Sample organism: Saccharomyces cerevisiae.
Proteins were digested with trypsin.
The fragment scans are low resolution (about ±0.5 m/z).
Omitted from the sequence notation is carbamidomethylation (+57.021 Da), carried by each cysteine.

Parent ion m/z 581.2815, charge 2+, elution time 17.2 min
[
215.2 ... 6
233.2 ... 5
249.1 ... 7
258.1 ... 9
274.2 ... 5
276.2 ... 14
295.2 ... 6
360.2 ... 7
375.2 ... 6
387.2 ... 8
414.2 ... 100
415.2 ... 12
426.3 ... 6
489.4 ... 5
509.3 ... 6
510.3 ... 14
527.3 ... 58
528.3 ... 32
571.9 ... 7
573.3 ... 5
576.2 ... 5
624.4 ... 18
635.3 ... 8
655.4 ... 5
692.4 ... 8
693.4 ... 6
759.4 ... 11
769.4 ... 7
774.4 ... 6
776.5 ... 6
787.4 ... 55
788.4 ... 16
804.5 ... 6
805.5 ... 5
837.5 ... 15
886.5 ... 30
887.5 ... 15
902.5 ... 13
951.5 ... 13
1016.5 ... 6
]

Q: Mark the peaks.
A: 276.2 is y2+, 375.2 is y3+, 635.3 is y5+, 414.2 is b3+, 527.3 is b4+, 624.4 is b5+, 787.4 is b6+, 886.5 is b7+, 258.1 is y2-H2O+, 249.1 is b2-H2O+, 509.3 is b4-H2O+, 510.3 is b4-NH3+, 769.4 is b6-H2O+, 759.4 is a6+, 415.2 is b3+ isotope, 788.4 is b6+ isotope, 887.5 is b7+ isotope

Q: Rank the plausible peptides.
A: EHFLPYVEQ
Conf.: 99%

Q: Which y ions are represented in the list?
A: y2, y3 and y5.